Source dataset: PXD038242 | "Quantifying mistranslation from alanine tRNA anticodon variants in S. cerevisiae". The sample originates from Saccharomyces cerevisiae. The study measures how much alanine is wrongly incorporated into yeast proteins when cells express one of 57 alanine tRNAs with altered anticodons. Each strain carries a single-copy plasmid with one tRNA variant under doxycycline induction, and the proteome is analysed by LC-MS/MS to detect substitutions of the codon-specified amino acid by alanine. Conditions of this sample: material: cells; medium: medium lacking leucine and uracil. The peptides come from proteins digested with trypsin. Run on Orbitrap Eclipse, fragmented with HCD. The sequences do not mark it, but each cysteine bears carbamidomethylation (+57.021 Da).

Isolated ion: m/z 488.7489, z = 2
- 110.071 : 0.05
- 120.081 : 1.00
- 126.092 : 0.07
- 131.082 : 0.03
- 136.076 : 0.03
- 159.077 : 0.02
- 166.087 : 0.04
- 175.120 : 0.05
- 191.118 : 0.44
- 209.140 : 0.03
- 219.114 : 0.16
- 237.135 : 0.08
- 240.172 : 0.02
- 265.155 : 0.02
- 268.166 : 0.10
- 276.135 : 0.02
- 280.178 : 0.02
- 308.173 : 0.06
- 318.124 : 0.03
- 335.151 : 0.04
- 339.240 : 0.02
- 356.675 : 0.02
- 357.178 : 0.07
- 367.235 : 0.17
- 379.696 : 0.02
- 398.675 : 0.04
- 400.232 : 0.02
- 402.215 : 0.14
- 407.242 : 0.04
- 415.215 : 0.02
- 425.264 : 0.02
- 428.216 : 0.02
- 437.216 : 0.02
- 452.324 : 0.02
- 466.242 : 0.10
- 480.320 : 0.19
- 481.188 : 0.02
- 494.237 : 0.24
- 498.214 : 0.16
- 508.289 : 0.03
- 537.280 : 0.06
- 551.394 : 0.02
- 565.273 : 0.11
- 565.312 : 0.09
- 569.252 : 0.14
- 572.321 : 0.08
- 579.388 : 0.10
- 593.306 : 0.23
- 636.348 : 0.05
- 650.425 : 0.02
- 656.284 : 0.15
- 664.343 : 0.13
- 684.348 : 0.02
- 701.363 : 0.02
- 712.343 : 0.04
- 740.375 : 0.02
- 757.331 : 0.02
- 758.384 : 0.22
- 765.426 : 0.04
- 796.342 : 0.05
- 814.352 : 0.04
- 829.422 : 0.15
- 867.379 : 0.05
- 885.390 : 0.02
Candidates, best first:
  FAGEK[Acetyl]HVF | 0.99
Monoisotopic mass: 975.4814 Da | Precursor mass error: +1.9 ppm | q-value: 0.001 | Protein match: Heat shock protein homolog SSE1 (SSE1, P32589) | Residues: 106-113 | Taxon: Saccharomyces cerevisiae | Cleavage: one end was not made by the enzyme | Order not shown by the fragments: none
Marked peaks: 166.087 (y(1)), 265.155 (y(2)), 402.215 (y(3)), 572.321 (y(4)), 701.363 (y(5)), 758.384 (y(6)), 379.696 (y(6) 2+), 829.422 (y(7)), 415.215 (y(7) 2+), 219.114 (b(2)), 276.135 (b(3)), 712.343 (b(6)), 356.675 (b(6) 2+), 740.375 (y(6)-H2O), 191.118 (a(2)), 684.348 (a(6)), 209.140 (internal HV-CO), 237.135 (internal HV), 280.178 (internal K[Acetyl]H-CO), 308.173 (internal K[Acetyl]H), 357.178 (internal GEK[Acetyl]), 407.242 (internal K[Acetyl]HV), 428.216 (internal AGEK[Acetyl]), 437.216 (internal EK[Acetyl]H), 494.237 (internal GEK[Acetyl]H), 110.071 (Imm-H), 120.081 (Imm-F), 126.092 (Imm-K(ac)-NH3)